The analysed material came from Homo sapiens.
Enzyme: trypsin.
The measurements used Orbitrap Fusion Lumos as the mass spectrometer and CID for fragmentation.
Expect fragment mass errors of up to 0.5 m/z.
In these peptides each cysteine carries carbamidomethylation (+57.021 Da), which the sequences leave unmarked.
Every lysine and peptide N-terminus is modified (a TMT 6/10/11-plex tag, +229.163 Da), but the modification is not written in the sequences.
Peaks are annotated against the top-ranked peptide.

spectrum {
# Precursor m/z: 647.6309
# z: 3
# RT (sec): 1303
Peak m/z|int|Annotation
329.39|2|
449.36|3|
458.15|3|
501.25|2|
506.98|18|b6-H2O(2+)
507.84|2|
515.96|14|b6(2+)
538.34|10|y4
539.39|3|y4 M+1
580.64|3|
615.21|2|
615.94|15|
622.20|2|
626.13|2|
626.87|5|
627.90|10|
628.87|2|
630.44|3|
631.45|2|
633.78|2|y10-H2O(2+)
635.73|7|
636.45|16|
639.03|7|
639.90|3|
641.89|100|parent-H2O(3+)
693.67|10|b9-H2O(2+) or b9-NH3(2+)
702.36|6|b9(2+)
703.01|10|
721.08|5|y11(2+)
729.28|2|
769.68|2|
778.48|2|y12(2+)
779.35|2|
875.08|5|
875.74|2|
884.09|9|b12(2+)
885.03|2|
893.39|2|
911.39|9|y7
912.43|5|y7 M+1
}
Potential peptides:
1. RDREEDEEDAYER [near certain]
Modifications: only the fixed ones; Explained intensity: 63%; Species: Homo sapiens; Residues whose order the peaks leave open: R3-D6, E7-D9, A10-E12